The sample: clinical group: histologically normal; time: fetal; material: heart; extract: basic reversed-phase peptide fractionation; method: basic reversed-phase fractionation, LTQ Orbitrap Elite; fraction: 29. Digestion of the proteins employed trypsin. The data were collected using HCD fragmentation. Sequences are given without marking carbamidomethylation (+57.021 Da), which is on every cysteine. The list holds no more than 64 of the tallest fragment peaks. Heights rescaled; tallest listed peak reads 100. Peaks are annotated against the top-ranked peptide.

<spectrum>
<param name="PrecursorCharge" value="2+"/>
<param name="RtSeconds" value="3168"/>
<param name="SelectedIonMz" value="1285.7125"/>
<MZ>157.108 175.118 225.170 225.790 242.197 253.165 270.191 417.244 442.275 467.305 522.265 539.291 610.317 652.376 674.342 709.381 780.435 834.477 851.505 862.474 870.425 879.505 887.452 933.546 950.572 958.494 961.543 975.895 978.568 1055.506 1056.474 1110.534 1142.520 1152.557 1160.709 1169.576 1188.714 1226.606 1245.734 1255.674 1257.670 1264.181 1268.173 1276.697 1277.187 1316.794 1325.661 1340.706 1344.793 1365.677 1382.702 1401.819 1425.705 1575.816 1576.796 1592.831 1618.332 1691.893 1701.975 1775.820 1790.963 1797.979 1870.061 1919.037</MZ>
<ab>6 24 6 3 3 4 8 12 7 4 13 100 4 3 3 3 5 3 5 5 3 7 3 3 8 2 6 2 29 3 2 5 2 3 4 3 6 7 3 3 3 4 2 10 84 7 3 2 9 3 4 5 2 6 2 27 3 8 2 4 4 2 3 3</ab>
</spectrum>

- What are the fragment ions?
  175.118 y(1), 417.244 y(3), 674.342 y(5), 887.452 y(7), 958.494 y(8), 1169.576 y(10), 1226.606 y(11), 1325.661 y(12), 1382.702 y(13), 1592.831 y(15), 1691.893 y(16), 1790.963 y(17), 1919.037 y(18), 270.191 b(2), 539.291 b(5), 652.376 b(6), 780.435 b(7), 879.505 b(8), 978.568 b(9), 1188.714 b(11), 1245.734 b(12), 1344.793 b(13), 1401.819 b(14), 1797.979 b(18), 157.108 y(1)-H2O, 870.425 y(7)-NH3, 1055.506 y(9)-NH3, 1152.557 y(10)-NH3, 1365.677 y(13)-NH3, 1575.816 y(15)-NH3, 253.165 b(2)-NH3, 522.265 b(5)-NH3, 862.474 b(8)-NH3, 961.543 b(9)-NH3, 242.197 a(2), 851.505 a(8), 950.572 a(9), 1160.709 a(11), 1316.794 a(13), 1276.697 precursor-H2O++, 1277.187 precursor-NH3++, 610.317 int(PGDIQV)

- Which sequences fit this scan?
  RLPGDIQVVPIGVGPNANVQELER
Match confidence: 0.99
Runners-up: none found

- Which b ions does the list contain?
  b2, b5, b6, b7, b8, b9, b11, b12, b13, b14 and b18.

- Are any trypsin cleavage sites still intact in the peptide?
  1, C-terminal to R1.

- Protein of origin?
  von Willebrand factor (VWF, P04275), residues 1618 to 1641.